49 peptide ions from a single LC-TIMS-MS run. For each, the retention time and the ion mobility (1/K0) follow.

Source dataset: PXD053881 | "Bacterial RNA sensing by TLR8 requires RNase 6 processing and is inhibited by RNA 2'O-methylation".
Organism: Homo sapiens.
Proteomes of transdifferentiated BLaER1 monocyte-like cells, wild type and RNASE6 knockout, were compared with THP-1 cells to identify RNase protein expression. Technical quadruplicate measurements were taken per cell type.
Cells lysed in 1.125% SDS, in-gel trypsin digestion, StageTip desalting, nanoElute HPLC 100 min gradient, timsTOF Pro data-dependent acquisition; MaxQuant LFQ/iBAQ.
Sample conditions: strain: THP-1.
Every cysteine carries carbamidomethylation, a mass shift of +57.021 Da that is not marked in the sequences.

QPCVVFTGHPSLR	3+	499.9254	39.4	0.830
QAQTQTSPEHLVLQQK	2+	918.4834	26.6	1.142
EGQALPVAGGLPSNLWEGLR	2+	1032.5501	85.7	1.169
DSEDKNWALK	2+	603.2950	19.2	0.882
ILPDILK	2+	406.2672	55.9	0.805
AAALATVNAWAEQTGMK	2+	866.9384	70.0	1.135
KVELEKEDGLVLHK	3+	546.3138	24.7	0.836
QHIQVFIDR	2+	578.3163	30.0	0.895
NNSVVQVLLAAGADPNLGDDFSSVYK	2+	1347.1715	90.4	1.338
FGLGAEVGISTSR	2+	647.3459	55.7	0.944
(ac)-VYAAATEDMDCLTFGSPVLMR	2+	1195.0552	89.5	1.276
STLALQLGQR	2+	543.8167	41.7	0.859
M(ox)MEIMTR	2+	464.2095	21.8	0.818
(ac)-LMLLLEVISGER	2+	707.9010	95.6	0.999
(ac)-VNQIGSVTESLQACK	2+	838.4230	58.5	1.051
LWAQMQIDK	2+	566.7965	49.4	0.878
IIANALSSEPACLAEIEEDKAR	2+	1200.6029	67.9	1.337
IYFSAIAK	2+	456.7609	44.2	0.789
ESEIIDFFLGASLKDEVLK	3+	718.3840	91.1	0.960
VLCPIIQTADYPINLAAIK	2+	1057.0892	85.8	1.250
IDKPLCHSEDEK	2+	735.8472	6.6	0.980
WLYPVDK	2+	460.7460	45.8	0.816
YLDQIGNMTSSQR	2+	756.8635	41.8	0.999
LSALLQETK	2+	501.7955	30.1	0.839
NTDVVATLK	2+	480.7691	24.0	0.822
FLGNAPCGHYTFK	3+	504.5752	38.8	0.787
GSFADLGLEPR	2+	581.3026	58.2	0.902
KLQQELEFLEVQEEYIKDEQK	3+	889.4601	73.9	1.094
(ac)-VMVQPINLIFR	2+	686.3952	93.0	0.984
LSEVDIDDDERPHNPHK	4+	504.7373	17.0	0.809
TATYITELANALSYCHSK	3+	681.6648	78.3	0.922
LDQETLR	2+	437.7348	12.2	0.790
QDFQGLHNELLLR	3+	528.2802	59.6	0.783
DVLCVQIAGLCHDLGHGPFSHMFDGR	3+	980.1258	85.2	1.059
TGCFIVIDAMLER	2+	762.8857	84.3	1.017
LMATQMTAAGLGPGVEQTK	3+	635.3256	56.2	0.939
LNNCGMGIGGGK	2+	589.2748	16.6	0.890
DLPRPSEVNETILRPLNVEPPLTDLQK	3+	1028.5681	81.1	1.053
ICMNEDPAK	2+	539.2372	15.2	0.836
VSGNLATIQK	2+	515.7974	17.8	0.830
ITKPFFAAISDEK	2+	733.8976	50.4	1.012
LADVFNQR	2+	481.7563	31.2	0.817
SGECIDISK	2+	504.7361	16.9	0.809
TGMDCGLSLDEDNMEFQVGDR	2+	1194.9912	73.8	1.247
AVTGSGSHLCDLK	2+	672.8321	14.6	0.974
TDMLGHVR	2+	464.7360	13.1	0.800
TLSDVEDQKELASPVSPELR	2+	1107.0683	55.3	1.294
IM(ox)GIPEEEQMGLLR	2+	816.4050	66.9	1.040
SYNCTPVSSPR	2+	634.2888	14.6	0.899